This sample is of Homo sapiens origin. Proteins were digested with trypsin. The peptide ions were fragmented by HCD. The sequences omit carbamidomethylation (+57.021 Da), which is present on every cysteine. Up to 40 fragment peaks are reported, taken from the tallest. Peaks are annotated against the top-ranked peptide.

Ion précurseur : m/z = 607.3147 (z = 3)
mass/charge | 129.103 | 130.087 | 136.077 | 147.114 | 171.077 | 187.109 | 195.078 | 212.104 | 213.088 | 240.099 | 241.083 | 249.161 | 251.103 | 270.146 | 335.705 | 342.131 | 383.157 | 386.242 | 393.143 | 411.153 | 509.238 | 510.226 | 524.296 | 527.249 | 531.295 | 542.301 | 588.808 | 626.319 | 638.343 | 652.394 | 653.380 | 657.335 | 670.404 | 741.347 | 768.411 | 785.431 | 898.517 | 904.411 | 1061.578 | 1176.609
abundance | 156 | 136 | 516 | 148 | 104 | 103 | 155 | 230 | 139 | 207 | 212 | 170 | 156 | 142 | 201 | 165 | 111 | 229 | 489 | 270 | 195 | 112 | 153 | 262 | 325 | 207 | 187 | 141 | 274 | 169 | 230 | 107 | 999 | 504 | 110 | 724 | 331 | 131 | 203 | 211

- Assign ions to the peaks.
  670.404 -> y6 | 785.431 -> y7 | 136.077 -> Imm-Y | 741.347 -> b7-H2O | 898.517 -> y8 | 531.295 -> y9++ | 638.343 -> y11++ | 527.249 -> b5-H2O | 653.380 -> y6-NH3 | 386.242 -> y4 | 241.083 -> b2-NH3 | 1176.609 -> y10 | 240.099 -> b2-H2O | 1061.578 -> y9 | 335.705 -> y6++ | 588.808 -> y10++ | 342.131 -> b3-NH3 | 129.103 -> y1-H2O | 147.114 -> y1 | 626.319 -> b6-H2O | 130.087 -> y1-NH3 | 904.411 -> b8-H2O | 768.411 -> y7-NH3 | 187.109 -> internal SV

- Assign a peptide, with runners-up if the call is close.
  QETSVVN[+0.9840]YIDQRPAAK (very strong)

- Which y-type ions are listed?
  y1, y4, y6, y7, y8, y9, y10 and y11.

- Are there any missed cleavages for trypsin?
  No site was missed.

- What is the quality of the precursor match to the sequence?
  Using the theoretical m/z of 607.3110, one obtains an error of +6.1 ppm.

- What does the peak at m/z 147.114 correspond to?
  m/z 147.114 is assigned as y1, that is, the last residue (K), charge 1+.